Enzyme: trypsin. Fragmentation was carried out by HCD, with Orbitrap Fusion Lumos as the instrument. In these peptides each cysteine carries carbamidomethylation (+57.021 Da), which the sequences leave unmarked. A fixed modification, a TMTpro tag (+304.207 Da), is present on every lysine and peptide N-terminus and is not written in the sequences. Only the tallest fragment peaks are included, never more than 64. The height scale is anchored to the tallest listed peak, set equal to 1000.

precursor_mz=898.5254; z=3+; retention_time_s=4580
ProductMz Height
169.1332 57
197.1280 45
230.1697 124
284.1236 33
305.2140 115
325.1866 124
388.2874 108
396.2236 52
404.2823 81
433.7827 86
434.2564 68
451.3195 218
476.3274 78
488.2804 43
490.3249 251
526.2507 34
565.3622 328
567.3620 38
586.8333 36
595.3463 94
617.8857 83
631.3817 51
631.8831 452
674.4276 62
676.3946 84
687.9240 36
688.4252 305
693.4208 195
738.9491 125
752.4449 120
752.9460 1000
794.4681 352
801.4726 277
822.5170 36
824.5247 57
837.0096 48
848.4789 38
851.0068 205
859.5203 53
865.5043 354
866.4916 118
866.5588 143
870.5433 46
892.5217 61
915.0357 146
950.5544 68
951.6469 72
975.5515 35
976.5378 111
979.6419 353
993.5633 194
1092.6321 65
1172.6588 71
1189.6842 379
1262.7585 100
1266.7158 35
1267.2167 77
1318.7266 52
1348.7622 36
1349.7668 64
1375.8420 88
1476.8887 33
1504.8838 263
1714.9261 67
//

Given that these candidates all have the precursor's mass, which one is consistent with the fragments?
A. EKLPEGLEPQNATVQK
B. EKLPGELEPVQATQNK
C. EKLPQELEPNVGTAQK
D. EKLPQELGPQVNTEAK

Candidate B.

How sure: 99%
Fragment annotation: y_1 (451.3195); y_2 (565.3622); y_3 (693.4208); y_4 (794.4681); y_5 (865.5043); y_6 (993.5633); y_7 (1092.6321); y_8 (1189.6842); y_8²⁺ (595.3463); y_9 (1318.7266); y_13 (1714.9261); b_1 (434.2564); b_2 (866.5588); b_2²⁺ (433.7827); b_3 (979.6419); b_3²⁺ (490.3249); b_5²⁺ (567.3620); b_6 (1262.7585); b_6²⁺ (631.8831); b_7 (1375.8420); b_7²⁺ (688.4252); b_8 (1504.8838); b_8²⁺ (752.9460); b_9²⁺ (801.4726); b_10²⁺ (851.0068); b_11²⁺ (915.0357); b_12²⁺ (950.5544); y_3-NH3 (676.3946); y_5-NH3 (848.4789); y_6-H2O (975.5515); y_6-NH3 (976.5378); y_6-H2O²⁺ (488.2804); y_8-NH3 (1172.6588); y_8-NH3²⁺ (586.8333); a_3 (951.6469); a_8 (1476.8887); precursor-H2O³⁺ (892.5217); internal PV-CO (169.1332); internal PV (197.1280); internal PGE (284.1236); internal PVQ (325.1866); internal PVQA (396.2236); internal PGELE (526.2507); cleaved tag (305.2140)